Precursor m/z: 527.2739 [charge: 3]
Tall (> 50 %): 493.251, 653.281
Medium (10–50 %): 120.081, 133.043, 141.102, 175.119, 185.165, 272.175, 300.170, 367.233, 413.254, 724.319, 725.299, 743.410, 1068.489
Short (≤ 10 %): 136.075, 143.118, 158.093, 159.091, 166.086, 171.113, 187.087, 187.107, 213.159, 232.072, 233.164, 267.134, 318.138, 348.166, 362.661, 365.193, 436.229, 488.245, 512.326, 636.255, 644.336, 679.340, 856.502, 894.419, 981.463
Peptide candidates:
1. LWLVSSGLAC[Carbamidomethyl]GAW[Trp->Kynurenin]R - strong
Mods: carbamidomethylation on C10 and oxidation to kynurenine on W13; Calculated mass: 1578.7977 Da; Mass error: +1.4 ppm; Explained intensity: 80%; Cleavages seen: 12 of 13; Measured neutral mass: 1578.800 Da; Order taken from the database: L1-W2
Peak assignments: y5 at 653.281, y4 at 493.251, y6 at 724.319, b2 at 300.170, a2 at 272.175, y10 at 1068.489, b3 at 413.254, C(cam) immonium at 133.043, b7 at 743.410, int LV-CO at 185.165, y1 at 175.119, int GL-CO at 143.118, y3 at 436.229, y2 at 365.193, W immonium at 159.091, y2-NH3 at 348.166, y8 at 894.419, y6²⁺ at 362.661, int LV at 213.159, int GL at 171.113, b8 at 856.502, y9 at 981.463, b4 at 512.326, y1-NH3 at 158.093, int VS at 187.107, y5-NH3 at 636.255

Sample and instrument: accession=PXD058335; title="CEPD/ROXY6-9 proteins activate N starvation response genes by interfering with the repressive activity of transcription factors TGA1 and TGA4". Sample species: Arabidopsis thaliana. The sample: strain: Col-0; material: root; treatment: biotin 150 µM, 1 h; extract: streptavidin pull-down of biotinylated proteins. enzyme=trypsin. Data were collected on Q Exactive HF. Charge deconvolution was applied to those fragments whose charge was readable.